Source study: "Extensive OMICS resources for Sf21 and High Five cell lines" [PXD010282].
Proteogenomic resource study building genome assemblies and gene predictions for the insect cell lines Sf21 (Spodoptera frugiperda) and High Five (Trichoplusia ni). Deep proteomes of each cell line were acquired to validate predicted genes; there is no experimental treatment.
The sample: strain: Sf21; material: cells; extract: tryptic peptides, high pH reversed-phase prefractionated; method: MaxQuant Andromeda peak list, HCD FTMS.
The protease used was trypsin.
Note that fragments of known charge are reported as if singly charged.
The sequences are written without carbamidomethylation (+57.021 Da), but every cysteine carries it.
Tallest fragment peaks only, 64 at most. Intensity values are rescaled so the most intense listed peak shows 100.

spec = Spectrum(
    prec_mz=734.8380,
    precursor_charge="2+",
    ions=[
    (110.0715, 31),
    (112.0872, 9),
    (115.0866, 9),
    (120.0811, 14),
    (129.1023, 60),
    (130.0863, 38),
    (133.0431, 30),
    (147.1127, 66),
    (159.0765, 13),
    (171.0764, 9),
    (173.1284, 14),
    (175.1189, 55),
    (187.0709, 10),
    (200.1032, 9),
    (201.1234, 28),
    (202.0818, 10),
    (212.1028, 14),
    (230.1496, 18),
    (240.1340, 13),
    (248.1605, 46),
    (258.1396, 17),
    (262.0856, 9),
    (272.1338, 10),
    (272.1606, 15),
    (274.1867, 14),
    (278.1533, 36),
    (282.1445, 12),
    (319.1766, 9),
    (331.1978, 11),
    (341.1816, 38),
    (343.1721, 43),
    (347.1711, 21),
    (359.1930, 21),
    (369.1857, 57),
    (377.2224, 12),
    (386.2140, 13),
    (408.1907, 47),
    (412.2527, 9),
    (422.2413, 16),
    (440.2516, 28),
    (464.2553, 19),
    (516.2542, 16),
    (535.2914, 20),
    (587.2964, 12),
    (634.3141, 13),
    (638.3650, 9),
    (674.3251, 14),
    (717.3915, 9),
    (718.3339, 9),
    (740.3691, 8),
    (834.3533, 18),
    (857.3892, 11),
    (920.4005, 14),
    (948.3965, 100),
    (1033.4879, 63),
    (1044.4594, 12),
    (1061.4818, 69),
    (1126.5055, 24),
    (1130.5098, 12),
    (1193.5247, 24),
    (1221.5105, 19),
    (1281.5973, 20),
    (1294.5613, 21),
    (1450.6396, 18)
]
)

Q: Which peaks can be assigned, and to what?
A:
- 147.1127: y1 +K
- 248.1605: y2 +T
- 408.1907: y3 +C
- 1126.5055: y9
- 187.0709: b2 +GE
- 343.1721: b3 +R
- 587.2964: b5 +PF
- 674.3251: b6 +S
- 834.3533: b7 +C
- 948.3965: b8 +N
- 1061.4818: b9 +L
- 1221.5105: b10 +C
- 129.1023: y1-H2O
- 130.0863: y1-NH3
- 230.1496: y2-H2O
- 1044.4594: b9-NH3
- 159.0765: a2
- 920.4005: a8
- 1033.4879: a9
- 1193.5247: a10
- 112.0872: imm(R-NH3)
- 120.0811: imm(F)
- 133.0431: imm(C(cam))

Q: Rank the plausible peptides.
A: GERPFSCNLCTK
Confidence in the match: 0.99

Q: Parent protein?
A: SFRICE_001324 (SFRICE_001324, A0A2H1V6C2, Spodoptera frugiperda), residues 390 to 401; it is shared, with other genes numbering 1.

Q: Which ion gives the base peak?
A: Ion b8 is the peak at m/z 948.3965: the first 8 residues (GERPFSCN), charge 1+.

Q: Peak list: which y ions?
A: y1, y2, y3 and y9.

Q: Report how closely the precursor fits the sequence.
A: The calculated m/z is 734.8372, so the error is +1.1 ppm.